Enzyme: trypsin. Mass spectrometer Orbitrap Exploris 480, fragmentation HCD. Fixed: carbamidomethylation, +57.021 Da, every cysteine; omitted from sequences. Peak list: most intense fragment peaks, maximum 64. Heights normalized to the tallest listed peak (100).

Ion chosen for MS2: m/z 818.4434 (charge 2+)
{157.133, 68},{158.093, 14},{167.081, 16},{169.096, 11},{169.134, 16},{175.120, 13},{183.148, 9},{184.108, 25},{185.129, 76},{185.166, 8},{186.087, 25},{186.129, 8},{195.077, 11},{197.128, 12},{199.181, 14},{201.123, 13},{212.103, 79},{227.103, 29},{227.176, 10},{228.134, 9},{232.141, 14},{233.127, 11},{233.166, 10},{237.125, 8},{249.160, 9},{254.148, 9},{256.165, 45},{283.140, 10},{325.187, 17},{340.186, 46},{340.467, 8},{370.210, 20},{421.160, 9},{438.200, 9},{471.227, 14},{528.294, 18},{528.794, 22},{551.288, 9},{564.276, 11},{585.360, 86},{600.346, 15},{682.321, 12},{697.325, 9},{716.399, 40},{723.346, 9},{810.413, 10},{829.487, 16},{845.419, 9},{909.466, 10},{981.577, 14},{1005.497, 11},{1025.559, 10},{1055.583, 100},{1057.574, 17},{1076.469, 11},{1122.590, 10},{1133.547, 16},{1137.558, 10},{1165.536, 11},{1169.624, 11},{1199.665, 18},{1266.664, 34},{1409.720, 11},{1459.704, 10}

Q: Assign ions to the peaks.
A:
| m/z | ion |
|---|---|
| 157.133 | a2+ |
| 158.093 | AN-CO internal |
| 184.108 | NP-CO internal |
| 185.129 | b2+ |
| 186.087 | AN internal |
| 212.103 | NP internal |
| 227.103 | PE internal |
| 256.165 | b3+ |
| 283.140 | ANP internal |
| 340.186 | PEI internal |
| 370.210 | b4+ |
| 438.200 | PNPE internal |
| 471.227 | PEIM internal |
| 528.294 | y9++ |
| 528.794 | y9++ isotope |
| 564.276 | b6-NH3+ |
| 585.360 | y5+ |
| 682.321 | PNPEIM internal |
| 697.325 | PEIMPE internal |
| 716.399 | y6+ |
| 829.487 | y7+ |
| 1055.583 | y9+ |
| 1169.624 | y10+ |
| 1266.664 | y11+ |

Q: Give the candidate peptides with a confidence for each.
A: ALANPNPEIMPELVK (firm, 99%)

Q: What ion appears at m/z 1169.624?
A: The signal at m/z 1169.624 corresponds to y10+, namely the last 10 residues (NPEIMPELVK), charge 1+.

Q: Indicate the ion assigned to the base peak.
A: m/z 1055.583, ion y9+, the last 9 residues (PEIMPELVK), charge 1+.